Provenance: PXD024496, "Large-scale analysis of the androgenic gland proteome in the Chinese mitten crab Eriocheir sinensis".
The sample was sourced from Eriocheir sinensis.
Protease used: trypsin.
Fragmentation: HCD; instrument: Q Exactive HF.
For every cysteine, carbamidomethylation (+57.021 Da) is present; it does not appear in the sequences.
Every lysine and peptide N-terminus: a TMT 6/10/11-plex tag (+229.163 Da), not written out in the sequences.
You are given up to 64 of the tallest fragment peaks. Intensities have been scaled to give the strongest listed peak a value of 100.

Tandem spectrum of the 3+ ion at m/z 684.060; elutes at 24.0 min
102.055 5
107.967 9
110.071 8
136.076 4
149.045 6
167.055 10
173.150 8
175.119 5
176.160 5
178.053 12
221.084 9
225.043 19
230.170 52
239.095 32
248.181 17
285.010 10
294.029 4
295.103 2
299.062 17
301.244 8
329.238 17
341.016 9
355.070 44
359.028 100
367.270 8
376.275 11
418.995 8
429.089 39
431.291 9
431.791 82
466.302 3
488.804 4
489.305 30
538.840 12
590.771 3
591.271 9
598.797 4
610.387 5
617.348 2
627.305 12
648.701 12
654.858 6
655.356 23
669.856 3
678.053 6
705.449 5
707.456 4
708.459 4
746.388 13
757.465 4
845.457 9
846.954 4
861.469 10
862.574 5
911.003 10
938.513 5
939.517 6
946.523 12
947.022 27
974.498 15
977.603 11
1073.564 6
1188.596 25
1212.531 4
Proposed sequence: VGGSSEVEVN[+0.9840]EKK (0.99)
Modified residues: deamidation on N10 | Formula: C80[13C]12H155N18[15N]3O30 | Calculated monoisotopic mass: 2049.1562 Da | Matched intensity: 37% | Cleavages seen: 9 of 12 | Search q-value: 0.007 | Protein match: Heat shock protein 60 (HSP60, A0A0H4ADE0) | Position in protein: 405-417 | Order taken from the database: G2-S5
Labelled peaks: {"376.275": "y_1", "367.270": "y_2++", "862.574": "y_3", "431.791": "y_3++", "977.603": "y_4", "489.305": "y_4++", "538.840": "y_5++", "861.469": "y_12++", "329.238": "b_1", "617.348": "b_5", "746.388": "b_6", "845.457": "b_7", "974.498": "b_8", "1073.564": "b_9", "1188.596": "b_10", "301.244": "a_1", "678.053": "p-H2O+++", "102.055": "E immonium", "230.170": "tag ion"}